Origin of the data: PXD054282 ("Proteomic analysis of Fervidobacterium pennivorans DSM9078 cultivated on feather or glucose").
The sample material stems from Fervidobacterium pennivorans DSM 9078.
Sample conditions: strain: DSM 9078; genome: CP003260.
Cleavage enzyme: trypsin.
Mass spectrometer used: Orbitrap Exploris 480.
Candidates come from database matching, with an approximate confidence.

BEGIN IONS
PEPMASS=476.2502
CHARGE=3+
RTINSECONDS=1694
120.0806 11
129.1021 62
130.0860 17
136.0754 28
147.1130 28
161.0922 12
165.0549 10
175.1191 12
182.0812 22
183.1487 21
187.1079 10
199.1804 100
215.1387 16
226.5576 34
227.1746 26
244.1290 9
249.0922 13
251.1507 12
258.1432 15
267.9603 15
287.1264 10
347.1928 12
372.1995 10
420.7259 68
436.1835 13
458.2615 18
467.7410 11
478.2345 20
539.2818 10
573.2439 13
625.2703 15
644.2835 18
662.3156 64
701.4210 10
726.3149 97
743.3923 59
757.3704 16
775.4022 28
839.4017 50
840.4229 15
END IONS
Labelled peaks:
y(1) +K: 147.1130
y(3) +C(cam)E: 436.1835
y(4) +H: 573.2439
y(4)(2+): 287.1264
y(5) +A: 644.2835
y(6) +L: 757.3704
y(1)-H2O: 129.1021
y(1)-NH3: 130.0860
y(2)-H2O: 258.1432
b(5)-H2O: 539.2818
a(2): 215.1387
Interpretation: EIKDAILAHC(cam)EK [very likely]
Formula: C61H103N17O20S; Mass error: +0.1 ppm; Explained intensity: 21%; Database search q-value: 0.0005; Protein: Domain HDIG-containing protein (Ferpe_0948, H9UC15); Organism: Fervidobacterium pennivorans; Stretches of unproven order: E1-I6, C10-E11
Apparently also in the isolation window: ILTMM(ox)AEK (2+), giving b(2) 227.1746, y(3) 347.1928, y(5) 625.2703, y(6) 726.3149, y(7) 839.4017